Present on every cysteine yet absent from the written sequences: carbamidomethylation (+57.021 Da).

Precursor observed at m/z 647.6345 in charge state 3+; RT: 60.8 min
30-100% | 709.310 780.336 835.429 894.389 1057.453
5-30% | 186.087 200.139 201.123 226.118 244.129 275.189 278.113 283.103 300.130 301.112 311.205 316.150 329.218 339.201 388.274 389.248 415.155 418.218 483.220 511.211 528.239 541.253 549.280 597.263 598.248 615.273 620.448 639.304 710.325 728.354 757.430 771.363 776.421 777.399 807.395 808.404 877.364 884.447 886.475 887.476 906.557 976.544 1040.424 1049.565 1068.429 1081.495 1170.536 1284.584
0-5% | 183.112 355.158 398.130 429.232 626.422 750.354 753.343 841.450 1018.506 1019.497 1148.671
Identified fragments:
- internal SL-H2O, 183.112
- internal GQ, 186.087
- internal SL, 201.123
- b2-H2O, 226.118
- b2, 244.129
- internal YN, 278.113
- internal GQN, 300.130
- internal DGQ, 301.112
- internal SLD, 316.150
- a3, 329.218
- b3-H2O, 339.201
- y5(2+), 355.158
- y3, 389.248
- internal DGQN, 415.155
- y4, 549.280
- b6-H2O, 639.304
- y5, 709.310
- b7, 771.363
- y7-NH3, 877.364
- b8, 884.447
- y7, 894.389
- y8-NH3, 1040.424
- y8, 1057.453
- y9, 1170.536
- y10, 1284.584
First choice: [+43.0058]-LSLDGQNIYNACCTLR [secure, 99%]
Mods: carbamylation on the N-terminus | Monoisotopic mass: 1939.8880 Da | Matched intensity: 56% | Cleavages seen: 8 of 15 | Source protein: Polypyrimidine tract-binding protein 1 (PTBP1, P26599) | Protein's organism: Homo sapiens | Neutral mass: 1939.882 Da | Residues whose order the peaks leave open: L1-S2, L3-Q6, N10-A11, T14-R16

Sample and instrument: Organism of origin: Homo sapiens. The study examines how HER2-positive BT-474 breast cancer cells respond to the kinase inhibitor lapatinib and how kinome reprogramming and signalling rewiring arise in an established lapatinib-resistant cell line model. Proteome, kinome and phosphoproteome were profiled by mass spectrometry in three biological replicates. Experimental condition: strain: BT-474; material: cultured breast cancer cells; extract: full proteome, hydrophilic strong anion exchange fractionation; fraction: 7. Peptides were generated by digestion with trypsin. Fragmentation by HCD.